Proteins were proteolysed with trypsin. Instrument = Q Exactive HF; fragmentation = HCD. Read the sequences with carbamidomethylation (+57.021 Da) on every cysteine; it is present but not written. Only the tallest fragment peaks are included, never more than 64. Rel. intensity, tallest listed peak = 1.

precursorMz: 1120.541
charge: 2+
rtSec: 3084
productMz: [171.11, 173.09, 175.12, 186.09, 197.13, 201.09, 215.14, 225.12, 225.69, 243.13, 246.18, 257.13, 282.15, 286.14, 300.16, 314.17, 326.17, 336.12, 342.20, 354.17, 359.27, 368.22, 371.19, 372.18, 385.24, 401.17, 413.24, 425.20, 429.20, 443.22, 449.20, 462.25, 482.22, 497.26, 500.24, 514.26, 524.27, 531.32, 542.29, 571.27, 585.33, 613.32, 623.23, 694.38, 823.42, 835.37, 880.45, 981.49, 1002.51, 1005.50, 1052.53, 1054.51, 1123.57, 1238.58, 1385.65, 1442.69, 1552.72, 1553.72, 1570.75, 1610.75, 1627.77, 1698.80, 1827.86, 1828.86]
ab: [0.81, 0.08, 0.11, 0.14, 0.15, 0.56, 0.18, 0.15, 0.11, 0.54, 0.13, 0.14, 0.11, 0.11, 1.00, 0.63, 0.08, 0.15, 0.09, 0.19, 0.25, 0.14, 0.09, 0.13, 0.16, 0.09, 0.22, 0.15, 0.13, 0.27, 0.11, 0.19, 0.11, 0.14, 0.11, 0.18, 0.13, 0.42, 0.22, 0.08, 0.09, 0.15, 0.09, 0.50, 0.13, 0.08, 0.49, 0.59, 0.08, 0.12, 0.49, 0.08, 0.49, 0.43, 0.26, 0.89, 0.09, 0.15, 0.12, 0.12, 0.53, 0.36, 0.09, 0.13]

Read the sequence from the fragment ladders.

Precursor at m/z 1120.541 and 2+, hence neutral mass 2239.067 Da.

The y-ion series, read from the C-terminus, with a start of 19.018 (water plus a proton):
y2 246.18: +227.16 = a gap that fits K + V (order open)
y3 359.27: +113.09 = L/I
y5 531.32: +172.05 = a gap that fits D + G (order open)
y6 694.38: +163.06 = Y
y7 823.42: +129.04 = E
y8 880.45: +57.03 = G
y9 981.49: +101.04 = T
y10 1052.53: +71.04 = A
y11 1123.57: +71.04 = A
y12 1238.58: +115.01 = a mass that would fit D
y13 1385.65: +147.07 = F
y14 1442.69: +57.04 = G
y15 1570.75: +128.06 = Q
y16 1627.77: +57.02 = G
y17 1698.80: +71.03 = A
y18 1827.86: +129.06 = E
Step from the last y ion to MH+: 412.21 = unidentified residues

The b series goes from the N-terminus, and its starting value is a proton (1.007):
b2 171.11: +170.10 = a gap that fits A + V, or G + L/I (order open)
b3 300.16: +129.05 = E
b4 413.24: +113.08 = L/I
b5 542.29: +129.05 = E
b6 613.32: +71.03 = A

Sequence with mass gaps: [170.10]ELEAGQGF[115.01]AATGEY[172.05]L[227.16]. Mass does not tell L from I, so L stands for either.

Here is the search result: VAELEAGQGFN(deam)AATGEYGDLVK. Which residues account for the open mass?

- VA: calculated 170.106, observed 170.10
- N(deam): calculated 115.027, observed 115.01
- GD: calculated 172.048, observed 172.05
- VK: calculated 227.163, observed 227.16
The peptide's calculated mass is 2239.064 Da.

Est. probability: 0.99
Labelled peaks: 171.11 (b2+); 173.09 (int AT); 186.09 (int GQ); 201.09 (int AE); 215.14 (int EL-CO); 225.12 (int EL-H2O); 243.13 (int EL); 246.18 (y2+); 257.13 (int AGQ); 282.15 (b3-H2O+); 286.14 (int GDL); 300.16 (b3+); 314.17 (int AEL); 336.12 (int YGD); 359.27 (y3+); 371.19 (int LEAG); 385.24 (a4+); 413.24 (b4+); 443.22 (int AELE); 449.20 (int YGDL); 524.27 (b5-H2O+); 531.32 (y5+); 542.29 (b5+); 585.33 (a6+); 613.32 (b6+); 694.38 (y6+); 823.42 (y7+); 880.45 (y8+); 981.49 (y9+); 1052.53 (y10+); 1123.57 (y11+); 1238.58 (y12+); 1385.65 (y13+); 1442.69 (y14+); 1552.72 (y15-H2O+); 1553.72 (y15-NH3+); 1570.75 (y15+); 1610.75 (y16-NH3+); 1627.77 (y16+); 1698.80 (y17+); 1827.86 (y18+); 1828.86 (y18+ 13C)